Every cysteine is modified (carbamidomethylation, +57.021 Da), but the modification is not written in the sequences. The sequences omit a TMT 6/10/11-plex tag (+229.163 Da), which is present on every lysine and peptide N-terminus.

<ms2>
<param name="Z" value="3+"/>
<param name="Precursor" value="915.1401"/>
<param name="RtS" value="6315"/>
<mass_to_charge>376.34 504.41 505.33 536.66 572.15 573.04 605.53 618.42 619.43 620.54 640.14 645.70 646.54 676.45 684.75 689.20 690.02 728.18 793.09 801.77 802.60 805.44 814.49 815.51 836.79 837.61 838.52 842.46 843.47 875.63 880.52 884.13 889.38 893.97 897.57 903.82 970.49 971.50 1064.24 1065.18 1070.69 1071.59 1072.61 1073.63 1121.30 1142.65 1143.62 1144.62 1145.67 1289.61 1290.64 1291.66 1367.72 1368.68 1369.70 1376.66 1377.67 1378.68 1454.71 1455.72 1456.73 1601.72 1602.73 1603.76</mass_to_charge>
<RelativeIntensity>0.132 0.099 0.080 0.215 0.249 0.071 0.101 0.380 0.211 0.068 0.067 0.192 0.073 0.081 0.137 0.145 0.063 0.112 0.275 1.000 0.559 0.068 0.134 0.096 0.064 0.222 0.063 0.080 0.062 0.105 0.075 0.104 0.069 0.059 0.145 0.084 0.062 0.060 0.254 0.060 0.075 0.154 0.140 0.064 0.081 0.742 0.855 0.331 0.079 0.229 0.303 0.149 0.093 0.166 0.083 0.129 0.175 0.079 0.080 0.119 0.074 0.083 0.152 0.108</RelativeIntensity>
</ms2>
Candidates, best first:
1. TSSIPVQEAPGASPEEEEATQK: almost certain, 99%
Modified residues: only the fixed ones | Precursor error: +0.7 ppm | Matched intensity: 36% | From protein: Uncharacterized protein C6orf132 homolog (Q91Z58) | Position in protein: 307-328 | Observed mass: 2742.398 Da | Order taken from the database: T1-S3, P5-V6, Q7-E8, P10-A12, P14-E17
Fragment assignments:
- 376.34: y1
- 504.41: y2
- 505.33: b3
- 605.53: y3
- 618.42: b4
- 676.45: y4
- 684.75: b12++
- 728.18: b13++
- 801.77: y13++
- 805.44: y5
- 814.49: b6
- 836.79: y14++
- 1071.59: b8
- 1142.65: b9
- 1289.61: y9
- 1367.72: b12
- 1376.66: y10
- 1454.71: b13
- 1601.72: y13

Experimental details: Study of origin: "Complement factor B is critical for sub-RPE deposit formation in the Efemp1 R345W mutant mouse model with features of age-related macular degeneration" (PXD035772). Derived from Mus musculus. Enzyme: trypsin. Precursors were fragmented using CID; instrument: Orbitrap Fusion Lumos. Expect fragment mass errors of up to 0.5 m/z.